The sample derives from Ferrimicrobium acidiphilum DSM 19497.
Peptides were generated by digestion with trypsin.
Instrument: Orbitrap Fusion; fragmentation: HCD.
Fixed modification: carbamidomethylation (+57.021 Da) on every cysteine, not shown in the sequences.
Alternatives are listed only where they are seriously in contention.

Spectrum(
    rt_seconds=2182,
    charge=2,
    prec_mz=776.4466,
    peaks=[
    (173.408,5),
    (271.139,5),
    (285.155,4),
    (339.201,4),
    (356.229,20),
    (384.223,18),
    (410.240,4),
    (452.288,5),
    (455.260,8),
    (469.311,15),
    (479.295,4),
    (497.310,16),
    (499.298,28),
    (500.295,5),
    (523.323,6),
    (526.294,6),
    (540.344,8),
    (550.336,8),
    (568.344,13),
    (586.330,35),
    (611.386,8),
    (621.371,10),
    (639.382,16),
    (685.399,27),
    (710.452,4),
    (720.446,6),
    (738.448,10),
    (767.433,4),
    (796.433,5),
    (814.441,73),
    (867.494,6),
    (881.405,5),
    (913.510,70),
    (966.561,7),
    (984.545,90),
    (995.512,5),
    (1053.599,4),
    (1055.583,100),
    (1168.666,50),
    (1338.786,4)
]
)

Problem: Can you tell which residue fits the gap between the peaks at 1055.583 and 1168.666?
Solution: The gap comes to 113.083. The residue that fits is leucine or isoleucine (L/I), residue mass 113.084.

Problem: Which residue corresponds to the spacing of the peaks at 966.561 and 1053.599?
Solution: Spacing 87.038 -> serine (S), residue mass 87.032.

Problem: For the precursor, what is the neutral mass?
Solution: 1550.879 Da, found by subtracting 1.00728 from the m/z and multiplying the difference by 2.

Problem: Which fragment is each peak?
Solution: 499.298 y4; 586.330 y5; 685.399 y6; 814.441 y7; 913.510 y8; 984.545 y9; 1055.583 y10; 1168.666 y11; 271.139 b4; 384.223 b5; 497.310 b6; 568.344 b7; 639.382 b8; 738.448 b9; 867.494 b10; 966.561 b11; 1053.599 b12; 796.433 y7-H2O; 479.295 b6-H2O; 550.336 b7-H2O; 621.371 b8-H2O; 720.446 b9-H2O; 356.229 a5; 469.311 a6; 611.386 a8; 710.452 a9; 767.433 precursor-H2O^2

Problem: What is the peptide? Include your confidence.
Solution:
1) GGVGLLAAVEVSPQVR - 99%

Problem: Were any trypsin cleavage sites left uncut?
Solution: The peptide contains none.